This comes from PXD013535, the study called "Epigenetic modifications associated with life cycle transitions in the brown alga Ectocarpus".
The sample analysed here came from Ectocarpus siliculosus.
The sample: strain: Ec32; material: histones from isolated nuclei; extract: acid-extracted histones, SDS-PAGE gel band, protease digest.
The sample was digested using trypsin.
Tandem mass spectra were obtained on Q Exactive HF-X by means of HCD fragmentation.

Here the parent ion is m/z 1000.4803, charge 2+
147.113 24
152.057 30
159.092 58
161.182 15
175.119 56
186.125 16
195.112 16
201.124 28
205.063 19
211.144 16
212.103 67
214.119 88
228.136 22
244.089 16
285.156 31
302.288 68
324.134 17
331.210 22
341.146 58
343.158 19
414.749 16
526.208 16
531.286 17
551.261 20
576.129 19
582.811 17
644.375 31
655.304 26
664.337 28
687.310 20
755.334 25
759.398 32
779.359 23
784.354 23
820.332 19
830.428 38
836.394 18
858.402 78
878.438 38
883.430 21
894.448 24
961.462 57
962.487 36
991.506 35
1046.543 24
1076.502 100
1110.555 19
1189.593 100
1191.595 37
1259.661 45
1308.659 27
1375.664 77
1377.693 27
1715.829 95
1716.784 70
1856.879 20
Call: GGVAPNEWLDMADLAEGVR
Assignment confidence: confident, 99%
Elemental formula: C86H134N24O29S; Monoisotopic mass: 1998.9469 Da; Cleavages seen: 12 of 18; Protein: Uncharacterized protein (Esi_0636_0002, D7G5D7); Position in protein: 108-126; Taxon: Ectocarpus siliculosus; Measured neutral mass: 1998.946 Da
Peak annotations: 159.092 [W immonium], 175.119 [y(1)], 186.125 [a(3)], 212.103 [PN internal], 214.119 [b(3)], 228.136 [GVA internal], 285.156 [b(4)], 331.210 [y(3)], 341.146 [PNE internal], 531.286 [y(5)], 644.375 [y(6)], 755.334 [PNEWLD internal], 759.398 [y(7)], 830.428 [y(8)], 858.402 [y(15)^2+], 961.462 [y(9)], 1076.502 [y(10)], 1189.593 [y(11)], 1375.664 [y(12)], 1715.829 [y(15)]